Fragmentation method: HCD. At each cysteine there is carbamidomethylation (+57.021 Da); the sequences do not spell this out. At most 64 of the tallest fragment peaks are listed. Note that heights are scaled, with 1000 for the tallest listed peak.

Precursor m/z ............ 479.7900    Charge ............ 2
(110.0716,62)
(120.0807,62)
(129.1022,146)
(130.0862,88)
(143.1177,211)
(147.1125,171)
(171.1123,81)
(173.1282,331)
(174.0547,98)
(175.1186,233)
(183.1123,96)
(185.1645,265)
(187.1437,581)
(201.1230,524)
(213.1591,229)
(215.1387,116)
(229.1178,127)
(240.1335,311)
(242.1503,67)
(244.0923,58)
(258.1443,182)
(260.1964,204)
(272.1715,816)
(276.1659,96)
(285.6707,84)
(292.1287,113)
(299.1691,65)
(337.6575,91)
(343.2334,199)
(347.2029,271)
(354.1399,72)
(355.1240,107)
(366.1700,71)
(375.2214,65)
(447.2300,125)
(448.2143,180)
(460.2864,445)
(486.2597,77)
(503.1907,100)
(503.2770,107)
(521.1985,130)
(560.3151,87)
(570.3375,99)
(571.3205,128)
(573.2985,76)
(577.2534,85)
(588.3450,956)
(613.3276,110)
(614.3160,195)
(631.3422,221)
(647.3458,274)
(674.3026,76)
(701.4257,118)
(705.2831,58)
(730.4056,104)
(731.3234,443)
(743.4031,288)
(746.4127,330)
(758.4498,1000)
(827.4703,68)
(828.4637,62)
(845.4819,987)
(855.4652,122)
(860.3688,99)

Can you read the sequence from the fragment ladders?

The precursor at m/z 479.7900, charge 2+, has a neutral mass of 957.565 Da.

Beginning at water plus a proton (19.018), read the y ions from the C-terminus:
y1 175.1186: +156.1008 = R
y2 276.1659: +101.0473 = T
y3 347.2029: +71.0370 = A
y4 460.2864: +113.0835 = L/I
y5 588.3450: +128.0586 = Q
y6 701.4257: +113.0807 = L/I
y7 758.4498: +57.0241 = G
y8 845.4819: +87.0321 = S
Last y -> MH+ (whole peptide): 113.09 = L/I

b ladder, starting at 1.007 for a proton, read from the N-terminus:
b2 201.1230: +200.1157 = perhaps L/I + S, or T + V (order unknown)
b3 258.1443: +57.0213 = G

The peptide comes out as LSGIQLATR, calculated mass 957.561 Da. Caveat: nothing in these steps tells L from I.

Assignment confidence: fairly confident, 90%
Peak annotations:
175.1186 → y_1 +R
276.1659 → y_2 +T
347.2029 → y_3 +A
460.2864 → y_4 +L
588.3450 → y_5 +Q
701.4257 → y_6 +I
758.4498 → y_7 +G
845.4819 → y_8 +S
201.1230 → b_2 +LS
258.1443 → b_3 +G
570.3375 → y_5-H2O
571.3205 → y_5-NH3
285.6707 → y_5-H2O^2
827.4703 → y_8-H2O
183.1123 → b_2-H2O
240.1335 → b_3-H2O
173.1282 → a_2
143.1177 → internal GI-CO
171.1123 → internal GI
242.1503 → internal IQ
299.1691 → internal GIQ